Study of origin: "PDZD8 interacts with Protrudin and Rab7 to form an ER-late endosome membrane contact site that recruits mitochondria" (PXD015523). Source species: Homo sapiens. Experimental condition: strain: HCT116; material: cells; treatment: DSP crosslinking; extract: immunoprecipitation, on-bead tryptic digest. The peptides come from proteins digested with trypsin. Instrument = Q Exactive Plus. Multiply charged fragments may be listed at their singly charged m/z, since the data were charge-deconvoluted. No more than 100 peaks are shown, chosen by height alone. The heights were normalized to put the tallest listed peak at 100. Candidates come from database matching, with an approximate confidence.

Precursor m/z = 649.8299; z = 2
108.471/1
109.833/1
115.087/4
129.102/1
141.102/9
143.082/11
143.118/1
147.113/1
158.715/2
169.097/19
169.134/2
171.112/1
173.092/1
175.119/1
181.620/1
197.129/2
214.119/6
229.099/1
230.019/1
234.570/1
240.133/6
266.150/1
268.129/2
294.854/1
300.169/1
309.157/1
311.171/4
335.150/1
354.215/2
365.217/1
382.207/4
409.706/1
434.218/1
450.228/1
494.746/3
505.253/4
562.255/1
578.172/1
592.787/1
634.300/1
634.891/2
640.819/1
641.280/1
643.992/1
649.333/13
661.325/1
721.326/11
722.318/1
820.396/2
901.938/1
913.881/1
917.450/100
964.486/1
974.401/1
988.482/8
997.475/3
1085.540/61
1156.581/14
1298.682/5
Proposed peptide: AAAPAPVSEAVC[Carbamidomethyl]R (very strong)
PTMs: carbamidomethylation on C12 | Formula: C54H91N17O18S | Calculated mass: 1297.6449 Da | Mass error: +0.3 ppm | Share of listed intensity explained: 87% | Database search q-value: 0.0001 | Protein: Calpastatin (CAST, P20810) | Protein positions: 397-409
What each peak is: y1 175.119, y2 335.150, y3 434.218, y4 505.253, y5 634.300, y6 721.326, y7 820.396, y8 917.450, y9 988.482, y9^2+ 494.746, y10 1085.540, y11 1156.581, b2 143.082, b3 214.119, b4 311.171, b5 382.207, y8-18^2+ 450.228, a2 115.087, a5 354.215, parent-18^2+ 640.819, int. AP-28 141.102, int. AV-28 143.118, int. AP 169.097, int. PV-28 169.134, int. AV 171.112, int. PV 197.129, int. AAP 240.133, int. PAP 266.150, int. PAPV 365.217